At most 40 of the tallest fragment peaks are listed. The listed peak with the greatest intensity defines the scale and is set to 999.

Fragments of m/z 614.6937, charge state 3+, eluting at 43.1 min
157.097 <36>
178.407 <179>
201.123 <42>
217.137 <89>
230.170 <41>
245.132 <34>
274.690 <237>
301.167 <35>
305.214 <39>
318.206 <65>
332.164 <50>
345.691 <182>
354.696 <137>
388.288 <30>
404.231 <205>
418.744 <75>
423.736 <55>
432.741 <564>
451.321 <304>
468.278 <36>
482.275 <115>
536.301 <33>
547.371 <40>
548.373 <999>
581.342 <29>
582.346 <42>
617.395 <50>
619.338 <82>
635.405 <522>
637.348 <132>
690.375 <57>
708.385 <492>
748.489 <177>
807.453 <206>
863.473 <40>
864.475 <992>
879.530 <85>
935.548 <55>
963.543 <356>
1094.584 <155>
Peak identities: 548.373 (y2), 864.475 (b7), 635.405 (y3), 708.385 (b5), 963.543 (b8), 451.321 (y1), 274.690 (y2(2+)), 807.453 (b6), 748.489 (y4), 1094.584 (b9), 637.348 (b4), 217.137 (int. MI-CO), 879.530 (y5), 619.338 (b4-H2O), 318.206 (y3(2+)), 690.375 (b5-H2O), 935.548 (a8), 332.164 (int. MIS), 617.395 (y3-H2O), 201.123 (int. IS), 305.214 (cleaved tag), 157.097 (int. VG), 245.132 (int. MI), 536.301 (b3)
Rank 1: [TMTpro]-SGSTAVGVMISPK[TMTpro]
Reliability: firm, 99%
Other possibilities: none
Modified residues: a TMTpro tag on the N-terminus and a TMTpro tag on K13
Chemical formula: C68[13C]14H142N16[15N]4O24S
Error: +0.8 ppm
Backbone bonds with an ion: 10 of 12
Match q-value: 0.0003
Species: Homo sapiens

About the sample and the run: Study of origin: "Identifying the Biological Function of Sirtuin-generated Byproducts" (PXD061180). The sample analysed here came from Homo sapiens. The sample: strain: HCT116; material: cell lysate; extract: soluble fraction after 48-58 °C heat gradient; multiplexed treatments: water control, O-acetyl-ADP-ribose, ADP-ribose, nicotinamide, NAD, AMP (1 mM each). Digested with trypsin. The instrument was Orbitrap Fusion Lumos, and the fragmentation method was HCD.